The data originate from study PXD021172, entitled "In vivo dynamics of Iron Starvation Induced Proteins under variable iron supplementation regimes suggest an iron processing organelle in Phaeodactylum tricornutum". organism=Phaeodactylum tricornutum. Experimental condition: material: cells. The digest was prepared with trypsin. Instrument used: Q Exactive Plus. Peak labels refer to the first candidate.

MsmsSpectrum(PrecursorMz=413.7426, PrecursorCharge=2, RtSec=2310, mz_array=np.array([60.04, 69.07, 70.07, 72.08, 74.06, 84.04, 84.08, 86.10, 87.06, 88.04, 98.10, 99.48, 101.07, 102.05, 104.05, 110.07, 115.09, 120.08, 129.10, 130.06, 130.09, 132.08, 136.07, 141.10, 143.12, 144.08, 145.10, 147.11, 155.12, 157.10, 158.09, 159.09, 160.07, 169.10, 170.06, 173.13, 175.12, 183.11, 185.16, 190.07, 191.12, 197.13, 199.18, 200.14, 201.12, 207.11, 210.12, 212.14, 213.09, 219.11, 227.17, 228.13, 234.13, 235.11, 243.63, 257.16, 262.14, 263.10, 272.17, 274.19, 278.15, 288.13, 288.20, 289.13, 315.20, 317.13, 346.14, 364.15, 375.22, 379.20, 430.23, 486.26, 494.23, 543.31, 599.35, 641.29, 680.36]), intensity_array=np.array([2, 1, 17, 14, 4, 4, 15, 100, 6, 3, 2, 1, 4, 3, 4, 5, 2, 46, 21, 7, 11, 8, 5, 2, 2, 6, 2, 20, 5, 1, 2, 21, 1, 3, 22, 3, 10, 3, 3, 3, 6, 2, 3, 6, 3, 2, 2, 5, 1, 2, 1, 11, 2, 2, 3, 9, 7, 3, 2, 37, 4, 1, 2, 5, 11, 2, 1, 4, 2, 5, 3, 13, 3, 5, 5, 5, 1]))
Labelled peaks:
| m/z | ion |
|---|---|
| 70.07 | immonium P |
| 72.08 | immonium V |
| 86.10 | immonium L/I |
| 87.06 | a2 |
| 88.04 | immonium D |
| 158.09 | y1-NH3 |
| 175.12 | y1 |
| 199.18 | internal-IL-CO |
| 200.14 | a3 |
| 210.12 | b3-H2O |
| 213.09 | internal-PD |
| 227.17 | internal-IL |
| 228.13 | b3 |
| 243.63 | y4 2+ |
| 257.16 | y2-NH3 |
| 274.19 | y2 |
| 486.26 | y4 |
| 599.35 | y5 |
Leading candidate: GGILPDVR, probability 0.95
Modifications: none | Chemical formula: C36H63N11O11 | Error: -0.2 ppm | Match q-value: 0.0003 | Source protein: Prohibitin (PTTT1_LOCUS23316, A0A8J9TCX6) | Residues: 43-50 | Measured neutral mass: 825.471 Da | Order not fixed by the main ion series: G1-I3, P5-D6